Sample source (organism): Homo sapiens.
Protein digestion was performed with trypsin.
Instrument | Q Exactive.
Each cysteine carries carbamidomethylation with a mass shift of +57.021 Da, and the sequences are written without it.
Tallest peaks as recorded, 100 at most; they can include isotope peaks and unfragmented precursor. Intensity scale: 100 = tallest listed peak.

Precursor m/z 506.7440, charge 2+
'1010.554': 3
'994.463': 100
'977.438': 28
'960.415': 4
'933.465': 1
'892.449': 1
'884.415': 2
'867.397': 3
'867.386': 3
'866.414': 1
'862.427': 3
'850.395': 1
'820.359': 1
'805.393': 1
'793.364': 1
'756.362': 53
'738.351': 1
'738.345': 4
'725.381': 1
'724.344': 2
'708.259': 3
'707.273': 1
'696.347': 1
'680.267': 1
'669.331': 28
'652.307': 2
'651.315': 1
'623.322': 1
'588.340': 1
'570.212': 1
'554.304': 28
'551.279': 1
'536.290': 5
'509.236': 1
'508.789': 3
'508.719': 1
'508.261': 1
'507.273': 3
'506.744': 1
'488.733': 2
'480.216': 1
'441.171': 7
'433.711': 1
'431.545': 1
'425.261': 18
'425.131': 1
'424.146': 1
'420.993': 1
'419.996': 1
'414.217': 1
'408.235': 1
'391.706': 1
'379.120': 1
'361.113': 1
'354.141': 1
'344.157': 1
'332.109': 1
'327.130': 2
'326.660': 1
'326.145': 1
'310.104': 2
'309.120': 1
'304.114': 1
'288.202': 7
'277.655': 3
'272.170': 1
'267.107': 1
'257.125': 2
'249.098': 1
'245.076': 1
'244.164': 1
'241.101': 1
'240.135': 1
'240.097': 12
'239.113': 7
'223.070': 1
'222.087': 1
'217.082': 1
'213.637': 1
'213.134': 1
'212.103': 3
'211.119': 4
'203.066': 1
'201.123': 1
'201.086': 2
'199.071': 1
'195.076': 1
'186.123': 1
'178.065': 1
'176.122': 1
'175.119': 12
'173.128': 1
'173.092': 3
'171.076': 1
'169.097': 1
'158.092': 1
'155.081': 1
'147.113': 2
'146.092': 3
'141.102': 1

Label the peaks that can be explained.
y1 175.119; y2 288.202; y3 425.261; y4 554.304; y4^2+ 277.655; y5 669.331; y6 756.362; y7 884.415; b2 257.125; b3 344.157; y1-17 158.092; y3-17 408.235; y4-18 536.290; y5-18 651.315; y5-17 652.307; y5-17^2+ 326.660; y6-18 738.345; y7-18 866.414; y7-17 867.397; y7-18^2+ 433.711; b2-18 239.113; b2-17 240.097; b3-18 326.145; b3-17 327.130; b4-18 441.171; b5-18 570.212; b6-18 707.273; b6-17 708.259; b6-18^2+ 354.141; b7-18 820.359; prec^2+ 506.744; int SN[Deamidated] 203.066; int N[Deamidated]E-28 217.082; int N[Deamidated]E 245.076; int EH-18 249.098; int EH 267.107; int SN[Deamidated]E 332.109; y1 isotope 176.122; b2-17 isotope 241.101

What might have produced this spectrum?
QQSN[Deamidated]EHLR
Estimated probability: 99%
Other candidates: none

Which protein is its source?
Alpha-actinin-4 (ACTN4, O43707), residues 644 to 651.